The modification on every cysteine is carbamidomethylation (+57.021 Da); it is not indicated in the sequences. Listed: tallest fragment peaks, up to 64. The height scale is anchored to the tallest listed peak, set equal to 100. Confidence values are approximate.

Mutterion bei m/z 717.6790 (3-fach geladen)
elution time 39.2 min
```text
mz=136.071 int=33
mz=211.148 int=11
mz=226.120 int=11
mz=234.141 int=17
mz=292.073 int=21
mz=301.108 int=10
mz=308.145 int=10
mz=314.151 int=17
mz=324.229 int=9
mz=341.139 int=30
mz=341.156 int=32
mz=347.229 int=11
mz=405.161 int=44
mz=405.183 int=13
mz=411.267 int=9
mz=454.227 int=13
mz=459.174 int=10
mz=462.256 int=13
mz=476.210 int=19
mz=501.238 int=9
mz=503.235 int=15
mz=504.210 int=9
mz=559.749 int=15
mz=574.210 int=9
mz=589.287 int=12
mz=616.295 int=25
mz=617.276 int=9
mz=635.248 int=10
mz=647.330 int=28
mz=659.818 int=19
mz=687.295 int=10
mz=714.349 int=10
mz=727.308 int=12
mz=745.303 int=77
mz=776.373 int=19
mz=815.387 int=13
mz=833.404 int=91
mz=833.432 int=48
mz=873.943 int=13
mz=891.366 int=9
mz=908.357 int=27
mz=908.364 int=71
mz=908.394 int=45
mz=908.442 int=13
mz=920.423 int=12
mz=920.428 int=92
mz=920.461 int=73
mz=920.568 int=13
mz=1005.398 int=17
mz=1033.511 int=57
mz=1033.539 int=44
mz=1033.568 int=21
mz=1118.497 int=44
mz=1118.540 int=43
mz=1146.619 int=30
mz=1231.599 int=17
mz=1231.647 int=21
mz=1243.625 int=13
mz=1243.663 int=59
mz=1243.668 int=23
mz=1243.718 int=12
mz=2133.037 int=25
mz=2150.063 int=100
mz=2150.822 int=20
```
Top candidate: MCLPQDYPILSGENADLSK (99%)
Elemental formula: C92H147N23O32S2 | Calculated monoisotopic mass: 2150.0024 Da | Error: +5.9 ppm | Share of listed intensity explained: 47% | Precursor neutral mass: 2150.015 Da | Residues whose order the peaks leave open: M1-C2, P4-D6, N14-A15, S18-K19
Peaks accounted for:
```text
mz=136.071 int=33 annotation=?
mz=211.148 int=11 annotation=?
mz=226.120 int=11 annotation=internal-PQ
mz=234.141 int=17 annotation=y2
mz=292.073 int=21 annotation=b2
mz=301.108 int=10 annotation=?
mz=308.145 int=10 annotation=?
mz=314.151 int=17 annotation=?
mz=324.229 int=9 annotation=internal-PIL
mz=341.139 int=30 annotation=?
mz=341.156 int=32 annotation=?
mz=347.229 int=11 annotation=y3
mz=405.161 int=44 annotation=b3
mz=405.183 int=13 annotation=?
mz=411.267 int=9 annotation=?
mz=454.227 int=13 annotation=internal-LPQD
mz=459.174 int=10 annotation=?
mz=462.256 int=13 annotation=y4
mz=476.210 int=19 annotation=?
mz=501.238 int=9 annotation=?
mz=503.235 int=15 annotation=?
mz=504.210 int=9 annotation=internal-PQDY
mz=559.749 int=15 annotation=?
mz=574.210 int=9 annotation=?
mz=589.287 int=12 annotation=?
mz=616.295 int=25 annotation=?
mz=617.276 int=9 annotation=?
mz=635.248 int=10 annotation=?
mz=647.330 int=28 annotation=y6
mz=659.818 int=19 annotation=?
mz=687.295 int=10 annotation=?
mz=714.349 int=10 annotation=internal-PQDYPI
mz=727.308 int=12 annotation=?
mz=745.303 int=77 annotation=b6
mz=776.373 int=19 annotation=y7
mz=815.387 int=13 annotation=y8-H2O
mz=833.404 int=91 annotation=y8
mz=833.432 int=48 annotation=?
mz=873.943 int=13 annotation=y16++
mz=891.366 int=9 annotation=?
mz=908.357 int=27 annotation=?
mz=908.364 int=71 annotation=b7
mz=908.394 int=45 annotation=?
mz=908.442 int=13 annotation=?
mz=920.423 int=12 annotation=?
mz=920.428 int=92 annotation=y9
mz=920.461 int=73 annotation=?
mz=920.568 int=13 annotation=?
mz=1005.398 int=17 annotation=b8
mz=1033.511 int=57 annotation=y10
mz=1033.539 int=44 annotation=?
mz=1033.568 int=21 annotation=?
mz=1118.497 int=44 annotation=b9
mz=1118.540 int=43 annotation=?
mz=1146.619 int=30 annotation=y11
mz=1231.599 int=17 annotation=b10
mz=1231.647 int=21 annotation=?
mz=1243.625 int=13 annotation=?
mz=1243.663 int=59 annotation=y12
mz=1243.668 int=23 annotation=?
mz=1243.718 int=12 annotation=?
mz=2133.037 int=25 annotation=?
mz=2150.063 int=100 annotation=?
mz=2150.822 int=20 annotation=?
```

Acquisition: The sample derives from Mus musculus. Mouse urinary proteins analysed by semiquantitative LC-MS/MS on a TripleTOF 5600. Experimental condition: material: urine. The digest was prepared with trypsin. The instrument in this experiment was TripleTOF 5600.